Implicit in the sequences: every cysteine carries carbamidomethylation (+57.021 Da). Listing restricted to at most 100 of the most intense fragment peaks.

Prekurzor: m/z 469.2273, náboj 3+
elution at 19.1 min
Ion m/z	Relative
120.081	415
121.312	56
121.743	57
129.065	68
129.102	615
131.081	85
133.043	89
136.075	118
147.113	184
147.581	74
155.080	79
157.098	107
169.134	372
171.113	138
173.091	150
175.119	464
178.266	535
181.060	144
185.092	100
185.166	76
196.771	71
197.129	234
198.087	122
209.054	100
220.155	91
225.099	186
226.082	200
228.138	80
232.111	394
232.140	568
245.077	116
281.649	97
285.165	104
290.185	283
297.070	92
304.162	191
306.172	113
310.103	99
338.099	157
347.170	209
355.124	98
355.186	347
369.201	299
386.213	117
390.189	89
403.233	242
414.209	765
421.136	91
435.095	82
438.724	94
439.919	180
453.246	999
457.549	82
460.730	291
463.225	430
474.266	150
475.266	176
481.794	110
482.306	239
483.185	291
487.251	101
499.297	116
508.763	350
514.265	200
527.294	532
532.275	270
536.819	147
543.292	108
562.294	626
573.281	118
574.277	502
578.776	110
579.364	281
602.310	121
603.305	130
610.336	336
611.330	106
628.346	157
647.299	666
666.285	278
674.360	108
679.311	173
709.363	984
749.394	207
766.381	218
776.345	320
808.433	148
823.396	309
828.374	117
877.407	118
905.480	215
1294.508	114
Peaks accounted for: 453.246 -> y8 2+, 709.363 -> y6, 562.294 -> y5, 232.140 -> y2, 175.119 -> y1, 463.225 -> precursor-H2O 3+, 120.081 -> F immonium, 508.763 -> y9-H2O 2+, 355.186 -> y6 2+, 483.185 -> b4-H2O, 905.480 -> y8, 347.170 -> y3, 226.082 -> b2-NH3, 225.099 -> b2-H2O, 475.266 -> y4, 679.311 -> b6-H2O, 808.433 -> y7, 573.281 -> y10-H2O 2+, 355.124 -> b3-NH3, 281.649 -> y5 2+
Rank 1: QNEEPVFSKDGR, probability 99%
Mods: none
Calculated monoisotopic mass: 1404.6634 Da
Explained intensity: 34%
Protein: A-type potassium channel modulatory protein DPP6 (Dpp6, Q9Z218)
Residues: 372-383
Protein's organism: Mus musculus

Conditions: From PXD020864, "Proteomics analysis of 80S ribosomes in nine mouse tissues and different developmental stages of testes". Sample origin: Mus musculus. The sample: material: brain; time: adult; extract: 80S ribosome (monosome) proteins. The sample was digested using trypsin. Spectra were recorded on Orbitrap Fusion Lumos using HCD fragmentation.